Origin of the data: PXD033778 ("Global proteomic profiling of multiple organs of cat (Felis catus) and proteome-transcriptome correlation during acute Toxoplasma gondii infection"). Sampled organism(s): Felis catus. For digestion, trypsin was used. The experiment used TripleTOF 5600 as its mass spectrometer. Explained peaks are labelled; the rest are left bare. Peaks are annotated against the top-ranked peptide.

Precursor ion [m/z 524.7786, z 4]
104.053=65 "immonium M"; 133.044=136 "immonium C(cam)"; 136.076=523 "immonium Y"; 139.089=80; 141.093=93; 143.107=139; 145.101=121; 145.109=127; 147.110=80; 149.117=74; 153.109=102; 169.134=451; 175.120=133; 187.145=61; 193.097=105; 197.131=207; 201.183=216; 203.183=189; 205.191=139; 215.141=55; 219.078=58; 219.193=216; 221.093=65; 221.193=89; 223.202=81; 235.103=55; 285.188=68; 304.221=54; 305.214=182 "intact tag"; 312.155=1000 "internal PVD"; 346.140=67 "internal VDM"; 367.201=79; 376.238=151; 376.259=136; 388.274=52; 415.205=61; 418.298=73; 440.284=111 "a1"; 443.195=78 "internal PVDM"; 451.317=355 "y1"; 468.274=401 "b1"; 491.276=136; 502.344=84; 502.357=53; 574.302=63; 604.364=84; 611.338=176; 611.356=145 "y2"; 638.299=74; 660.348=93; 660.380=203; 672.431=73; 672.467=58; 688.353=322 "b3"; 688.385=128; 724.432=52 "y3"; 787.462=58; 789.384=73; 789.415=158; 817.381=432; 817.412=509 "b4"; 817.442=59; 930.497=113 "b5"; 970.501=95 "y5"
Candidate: (+304.21)-YGYEIPVDMLC(+57.02)K(+304.21) (firm, 99%)
Modifications: an iTRAQ 8-plex tag on the N-terminus, carbamidomethylation on C11 and an iTRAQ 8-plex tag on K12 | Theoretical neutral mass: 2095.0943 Da | Matched intensity: 43% | Bond coverage: 8 of 11 | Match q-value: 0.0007 | Neutral mass: 2095.085 Da | Residues whose order the peaks leave open: G2-Y3, P6-V7, D8-M9